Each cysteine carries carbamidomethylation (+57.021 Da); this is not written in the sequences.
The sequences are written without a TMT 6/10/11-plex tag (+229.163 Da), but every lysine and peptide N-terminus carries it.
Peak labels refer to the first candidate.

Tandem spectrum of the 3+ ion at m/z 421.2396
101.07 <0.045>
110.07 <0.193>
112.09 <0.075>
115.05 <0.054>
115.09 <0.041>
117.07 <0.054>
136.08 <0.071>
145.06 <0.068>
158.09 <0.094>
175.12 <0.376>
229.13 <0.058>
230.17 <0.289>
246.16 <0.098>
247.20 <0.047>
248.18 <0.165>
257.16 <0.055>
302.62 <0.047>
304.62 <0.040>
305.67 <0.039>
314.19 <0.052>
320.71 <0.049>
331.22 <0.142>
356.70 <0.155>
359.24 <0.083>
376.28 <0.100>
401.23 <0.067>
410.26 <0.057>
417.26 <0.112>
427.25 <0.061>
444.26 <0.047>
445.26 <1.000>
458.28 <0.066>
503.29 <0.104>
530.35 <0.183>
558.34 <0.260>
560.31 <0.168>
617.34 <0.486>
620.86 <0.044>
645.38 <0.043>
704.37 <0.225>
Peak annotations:
  445.26 b2+
  617.34 y7+
  175.12 y1+
  230.17 cleaved tag
  558.34 b3+
  704.37 y8+
  530.35 a3+
  560.31 y6+
  331.22 b1+
  417.26 a2+
  503.29 y5+
  246.16 y2+
  158.09 y1-NH3+
  359.24 y3+
  112.09 Imm-R-NH3
  145.06 int(SG)
  427.25 b2-H2O+
  229.13 y2-NH3+
  115.05 int(GG)
  117.07 int(SG-CO)
  645.38 b4+
Best hit: TNISGGGSLAR - almost certain, 99%
Molecular formula: C49[13C]4H93N16[15N]O18 | Monoisotopic mass: 1260.6989 Da | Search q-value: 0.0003 | From protein: Acyl-CoA dehydrogenase (D0Y83_00775, A0A222ERR3) | Protein positions: 255-265 | Species: Qipengyuania flava | Measured neutral mass: 1260.697 Da | Order not shown by the fragments: G7-S8

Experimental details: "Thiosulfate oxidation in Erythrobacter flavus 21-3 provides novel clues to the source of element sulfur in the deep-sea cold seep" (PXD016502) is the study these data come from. The sample under study is from Qipengyuania flava. Sample conditions: strain: 21-3; genome: CP032228; material: cells; genotype: wild type; medium: 2216E marine broth in artificial seawater. Proteins were digested with trypsin. Instrument: Q Exactive Plus; fragmentation: HCD.